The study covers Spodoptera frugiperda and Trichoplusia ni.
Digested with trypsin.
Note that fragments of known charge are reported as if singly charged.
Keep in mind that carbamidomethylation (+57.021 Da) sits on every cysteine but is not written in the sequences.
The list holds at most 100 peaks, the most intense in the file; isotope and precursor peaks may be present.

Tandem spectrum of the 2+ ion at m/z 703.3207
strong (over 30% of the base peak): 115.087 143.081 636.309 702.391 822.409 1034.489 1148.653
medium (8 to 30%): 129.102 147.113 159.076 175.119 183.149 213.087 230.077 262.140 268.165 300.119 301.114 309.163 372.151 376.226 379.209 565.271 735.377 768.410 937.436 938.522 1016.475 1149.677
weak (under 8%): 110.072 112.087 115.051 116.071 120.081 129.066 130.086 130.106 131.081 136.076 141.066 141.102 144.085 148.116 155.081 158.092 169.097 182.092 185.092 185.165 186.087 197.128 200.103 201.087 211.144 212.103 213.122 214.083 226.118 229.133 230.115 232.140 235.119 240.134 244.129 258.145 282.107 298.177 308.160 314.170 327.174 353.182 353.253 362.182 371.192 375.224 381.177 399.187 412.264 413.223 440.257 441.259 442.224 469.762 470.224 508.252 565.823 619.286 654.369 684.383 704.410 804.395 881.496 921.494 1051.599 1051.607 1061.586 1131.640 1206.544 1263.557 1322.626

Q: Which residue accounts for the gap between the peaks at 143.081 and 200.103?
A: Subtraction gives 57.022, which matches the residue mass of glycine (G) (57.021).

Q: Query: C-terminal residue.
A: R (arginine).

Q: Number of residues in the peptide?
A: 15 residues long.

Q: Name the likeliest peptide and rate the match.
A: AAGGDPDSVAGEFGR (prob. 99%)

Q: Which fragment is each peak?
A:
imm R-NH3	112.087
internal-GG	115.051
a2	115.087
imm F	120.081
internal-AG	129.066
b2	143.081
b2 iso1	144.085
y1-NH3	158.092
y1	175.119
b3-H2O	182.092
internal-DP-CO	185.092
internal-AGG	186.087
b3	200.103
internal-DP	213.087
internal-GGD	230.077
y2	232.140
internal-SVA-H2O	240.134
internal-SVA	258.145
internal-PDS-H2O	282.107
internal-PDS	300.119
internal-AGGD	301.114
y3-NH3	362.182
b5	372.151
y3	379.209
internal-PDSV	399.187
internal-PDSVA	470.224
y4	508.252
y5	565.271
y6-NH3	619.286
y6	636.309
y7	735.377
y8-H2O	804.395
y8	822.409
y9	937.436
y10-H2O	1016.475
y10	1034.489
y12	1206.544
y13	1263.557

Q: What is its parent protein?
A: Eukaryotic translation initiation factor 3 subunit L (LOC118272766, A0A2H1X138, Spodoptera frugiperda), residues 219 to 233 (other genes whose proteins hold it: 1).

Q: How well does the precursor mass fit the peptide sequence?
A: Theoretical m/z 703.3208; mass error -0.1 ppm.

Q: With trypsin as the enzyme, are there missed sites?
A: No, none.

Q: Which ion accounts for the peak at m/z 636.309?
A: mz=636.309; ion=y6; description=the last 6 residues (AGEFGR), charge 1+